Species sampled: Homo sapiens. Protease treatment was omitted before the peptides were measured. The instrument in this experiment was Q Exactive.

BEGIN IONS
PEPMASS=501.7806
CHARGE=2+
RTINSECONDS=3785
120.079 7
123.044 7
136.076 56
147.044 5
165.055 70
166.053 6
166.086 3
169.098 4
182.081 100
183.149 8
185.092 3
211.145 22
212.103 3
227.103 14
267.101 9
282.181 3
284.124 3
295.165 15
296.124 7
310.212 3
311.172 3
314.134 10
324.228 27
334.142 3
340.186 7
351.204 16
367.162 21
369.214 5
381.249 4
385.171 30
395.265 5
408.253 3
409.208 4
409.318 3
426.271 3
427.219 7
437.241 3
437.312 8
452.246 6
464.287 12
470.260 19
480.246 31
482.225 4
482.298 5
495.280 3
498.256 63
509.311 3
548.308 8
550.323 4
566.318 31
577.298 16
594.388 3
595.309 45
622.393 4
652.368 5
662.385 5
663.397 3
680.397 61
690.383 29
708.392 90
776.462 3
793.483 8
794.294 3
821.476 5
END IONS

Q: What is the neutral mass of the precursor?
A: From (m/z − 1.00728) × 2 we get 1001.547 Da.

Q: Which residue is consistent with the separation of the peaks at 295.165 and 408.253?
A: With a residue mass of 113.084, leucine or isoleucine (L/I) matches the gap of 113.088.

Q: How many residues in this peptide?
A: Peptide length = 9 residues.

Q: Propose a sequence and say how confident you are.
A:
1) LPESAPLIY (95%)

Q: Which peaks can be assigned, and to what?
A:
136.076  immonium Y
169.098  int AP
182.081  y1
183.149  a2
211.145  b2
227.103  int PE
282.181  int APL
295.165  y2
296.124  int PES-18
314.134  int PES
324.228  int PLI
340.186  b3
369.214  int SAPL
385.171  int PESA
395.265  int APLI
408.253  y3
409.208  b4-18
427.219  b4
470.260  a5
480.246  b5-18
482.225  int PESAP
498.256  b5
577.298  b6-18
595.309  b6
680.397  a7
690.383  b7-18
708.392  b7
793.483  a8
821.476  b8

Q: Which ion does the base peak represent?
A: The peak at m/z 182.081 is the ion y1, which here means the last residue (Y), charge 1+.

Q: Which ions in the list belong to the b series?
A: b2, b3, b4, b5, b6, b7 and b8.

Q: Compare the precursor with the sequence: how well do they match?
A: Referenced to the computed m/z of 501.7790, the error is +3.3 ppm.